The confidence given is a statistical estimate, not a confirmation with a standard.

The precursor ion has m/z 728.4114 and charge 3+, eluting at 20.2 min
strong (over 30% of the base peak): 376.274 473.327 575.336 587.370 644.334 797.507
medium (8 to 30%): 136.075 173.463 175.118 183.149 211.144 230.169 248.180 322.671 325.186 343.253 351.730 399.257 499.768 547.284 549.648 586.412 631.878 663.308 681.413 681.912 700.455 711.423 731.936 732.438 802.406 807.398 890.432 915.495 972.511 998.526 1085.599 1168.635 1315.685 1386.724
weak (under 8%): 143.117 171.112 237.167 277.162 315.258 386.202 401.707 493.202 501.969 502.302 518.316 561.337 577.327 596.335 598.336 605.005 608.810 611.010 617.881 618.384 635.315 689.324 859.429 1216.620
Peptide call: VAPEEHPVLLTEAPINPK(+229.16)
Confidence in the match: very strong
Theoretical neutral mass: 2182.2201 Da
Precursor error: -3.5 ppm
Explained intensity: 45%
Bonds covered: 11 of 17
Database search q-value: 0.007
From protein: Actin (CTHT_0062070, G0SE15)
Location: 96-113
Species: Chaetomium thermophilum
Precursor neutral mass: 2182.212 Da
Residues the ladder does not order: V1-A2, P3-H6, P7-V8, T11-E12
Annotated peaks: 473.327 [y2], 587.370 [y3], 797.507 [y5], 376.274 [y1], 230.169 [intact tag], 325.186 [internal PIN], 1386.724 [b13], 972.511 [b9], 700.455 [y4], 1085.599 [b10], 399.257 [y5++], 663.308 [b6], 1315.685 [b12], 1168.635 [b11-H2O], 143.117 [a2], 237.167 [y2++], 493.202 [internal PEEH], 859.429 [b8], 689.324 [internal PEEHPV], 635.315 [a6], 171.112 [b2]

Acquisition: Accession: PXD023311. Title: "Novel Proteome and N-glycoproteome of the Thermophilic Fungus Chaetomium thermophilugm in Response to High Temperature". Species of origin: Thermochaetoides thermophila. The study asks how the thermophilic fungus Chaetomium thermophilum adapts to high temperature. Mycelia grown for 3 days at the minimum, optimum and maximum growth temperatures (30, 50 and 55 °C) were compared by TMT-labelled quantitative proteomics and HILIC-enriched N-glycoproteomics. The sample: strain: CGMCC 3.17990; material: mycelium; medium: CCM medium; time: 3 days growth; temperature: 30, 50 and 55 °C mixed in one TMT set; fraction: 9. Digestion of the proteins employed trypsin. The fragmentation method was HCD, and the measurements were made on Q Exactive Plus.